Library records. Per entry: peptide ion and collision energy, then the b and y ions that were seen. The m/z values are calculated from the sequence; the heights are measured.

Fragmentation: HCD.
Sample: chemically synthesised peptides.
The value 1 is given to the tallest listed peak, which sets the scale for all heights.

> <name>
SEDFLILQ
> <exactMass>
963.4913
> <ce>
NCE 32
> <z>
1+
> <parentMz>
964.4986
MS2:
147.076, 0.32 (y1)
217.082, 0.17 (b2)
260.160, 0.36 (y2)
332.109, 0.99 (b3)
479.177, 0.78 (b4)
592.261, 1.00 (b5)
705.345, 0.18 (b6)
END

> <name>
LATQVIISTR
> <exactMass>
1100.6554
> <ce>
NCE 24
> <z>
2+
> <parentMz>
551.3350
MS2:
175.119, 0.03 (y1)
185.128, 0.31 (b2)
276.167, 0.06 (y2)
286.176, 0.14 (b3)
363.199, 0.34 (y3)
408.751, 0.05 (y7++)
414.235, 0.12 (b4)
459.274, 0.62 (y8++)
476.283, 0.43 (y4)
494.793, 0.03 (y9++)
513.303, 0.27 (b5)
589.367, 1.00 (y5)
626.387, 0.12 (b6)
688.435, 0.72 (y6)
739.471, 0.05 (b7)
816.494, 0.26 (y7)
917.541, 0.33 (y8)
988.579, 0.09 (y9)
END

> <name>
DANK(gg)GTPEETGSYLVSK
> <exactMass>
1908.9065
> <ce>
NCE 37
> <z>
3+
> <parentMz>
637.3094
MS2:
147.113, 0.27 (y1)
187.071, 0.31 (b2)
234.145, 1.00 (y2)
301.114, 0.11 (b3)
333.213, 0.53 (y3)
446.297, 0.36 (y4)
543.252, 0.30 (b4)
605.304, 0.18 (y11++)
609.361, 0.32 (y5)
651.284, 0.10 (b12++)
696.393, 0.27 (y6)
701.321, 0.24 (b6)
753.414, 0.61 (y7)
854.462, 0.49 (y8)
983.504, 0.32 (y9)
1112.547, 0.22 (y10)
1209.600, 0.09 (y11)
END

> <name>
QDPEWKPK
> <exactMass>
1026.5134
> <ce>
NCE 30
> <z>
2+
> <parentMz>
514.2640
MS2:
147.113, 0.17 (y1)
244.093, 0.41 (b2)
244.166, 0.59 (y2)
372.261, 0.25 (y3)
392.721, 0.98 (y6++)
441.211, 0.03 (b7++)
450.235, 0.04 (y7++)
470.188, 0.02 (b4)
558.340, 0.34 (y4)
687.382, 0.15 (y5)
784.435, 1.00 (y6)
899.462, 0.07 (y7)
END

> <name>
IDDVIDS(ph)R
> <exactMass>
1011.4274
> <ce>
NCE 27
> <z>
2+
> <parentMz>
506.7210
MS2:
175.119, 0.12 (y1)
229.118, 0.67 (b2)
342.117, 0.12 (y2)
344.145, 0.88 (b3)
443.214, 0.18 (b4)
457.144, 0.16 (y3)
570.228, 0.63 (y4)
669.297, 0.28 (y5)
784.324, 0.87 (y6)
899.351, 1.00 (y7)
END

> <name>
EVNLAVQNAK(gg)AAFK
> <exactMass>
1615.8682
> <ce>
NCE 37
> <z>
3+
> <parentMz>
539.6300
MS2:
147.113, 0.24 (y1)
183.113, 1.00 (y3++)
229.118, 0.12 (b2)
294.181, 0.30 (y2)
343.161, 0.15 (b3)
365.218, 0.22 (y3)
375.219, 0.02 (y6++)
436.255, 0.47 (y4)
456.245, 0.10 (b4)
496.270, 0.05 (y8++)
527.282, 0.06 (b5)
545.804, 0.03 (y9++)
581.322, 0.01 (y10++)
626.351, 0.01 (b6)
678.393, 0.30 (y5)
749.430, 0.28 (y6)
863.473, 0.45 (y7)
868.452, 0.01 (b8)
991.532, 0.21 (y8)
1090.600, 0.10 (y9)
1161.637, 0.09 (y10)
END

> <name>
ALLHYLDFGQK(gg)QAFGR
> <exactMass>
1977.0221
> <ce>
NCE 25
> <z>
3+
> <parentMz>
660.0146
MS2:
175.119, 0.08 (y1)
185.128, 0.24 (b2)
232.140, 0.31 (y2)
379.209, 0.36 (y3)
410.725, 0.47 (y6++)
435.271, 0.14 (b4)
450.246, 0.63 (y4)
474.754, 0.08 (y7++)
503.265, 0.31 (y8++)
576.799, 0.91 (y9++)
578.305, 1.00 (y5)
598.335, 0.19 (b5)
634.313, 0.21 (y10++)
690.855, 0.18 (y11++)
700.870, 0.37 (b11++)
711.419, 0.18 (b6)
764.899, 0.19 (b12++)
772.386, 0.41 (y12++)
800.418, 0.17 (b13++)
820.442, 0.61 (y6)
826.446, 0.77 (b7)
840.916, 0.53 (y13++)
897.458, 0.27 (y14++)
948.501, 0.11 (y7)
973.514, 0.27 (b8)
1005.522, 0.13 (y8)
1030.536, 0.30 (b9)
1158.594, 0.35 (b10)
END

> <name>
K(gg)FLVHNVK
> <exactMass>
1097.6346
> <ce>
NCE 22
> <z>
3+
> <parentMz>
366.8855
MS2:
147.113, 0.22 (y1)
246.181, 0.06 (y2)
249.145, 0.31 (y4++)
298.679, 0.27 (y5++)
355.221, 0.36 (y6++)
360.224, 0.33 (y3)
370.216, 0.11 (b5++)
390.214, 0.24 (b2)
427.238, 0.11 (b6++)
428.756, 0.48 (y7++)
476.772, 0.05 (b7++)
497.283, 1.00 (y4)
503.298, 0.38 (b3)
596.352, 0.74 (y5)
602.366, 0.05 (b4)
709.436, 0.49 (y6)
856.504, 0.48 (y7)
END

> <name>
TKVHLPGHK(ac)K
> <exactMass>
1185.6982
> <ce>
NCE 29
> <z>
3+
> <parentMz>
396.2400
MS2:
147.113, 0.22 (y1)
227.642, 0.06 (y3++)
230.150, 0.07 (b2)
233.642, 0.08 (b4++)
290.184, 0.06 (b5++)
304.679, 0.73 (y5++)
317.218, 0.25 (y2)
329.218, 0.03 (b3)
361.221, 0.03 (y6++)
429.751, 0.13 (y7++)
454.277, 0.19 (y3)
466.277, 0.49 (b4)
479.285, 0.12 (y8++)
511.299, 0.28 (y4)
543.333, 0.07 (y9++)
579.361, 0.08 (b5)
608.352, 1.00 (y5)
721.436, 0.15 (y6)
858.494, 0.01 (y7)
END

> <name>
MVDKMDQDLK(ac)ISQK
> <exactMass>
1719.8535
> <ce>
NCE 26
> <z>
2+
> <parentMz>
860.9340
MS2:
231.116, 0.11 (b2)
275.171, 0.09 (y2)
362.203, 1.00 (y3)
475.287, 0.58 (y4)
605.279, 0.15 (b5)
645.393, 0.13 (y5)
688.366, 0.53 (y11++)
720.305, 0.13 (b6)
745.880, 0.72 (y12++)
758.477, 0.18 (y6)
795.414, 0.13 (y13++)
873.504, 0.17 (y7)
1001.563, 0.37 (y8)
1076.475, 0.15 (b9)
1116.589, 0.80 (y9)
1246.581, 0.32 (b10)
1247.630, 0.93 (y10)
1359.665, 0.58 (b11)
END

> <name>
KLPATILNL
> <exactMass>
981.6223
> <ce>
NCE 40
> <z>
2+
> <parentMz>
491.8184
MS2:
132.102, 1.00 (y1)
242.186, 0.33 (b2)
246.145, 0.94 (y2)
339.239, 0.03 (b3)
359.229, 0.06 (y3)
410.276, 0.17 (b4)
511.324, 0.78 (b5)
624.408, 1.00 (b6)
737.492, 0.22 (b7)
851.535, 0.08 (b8)
END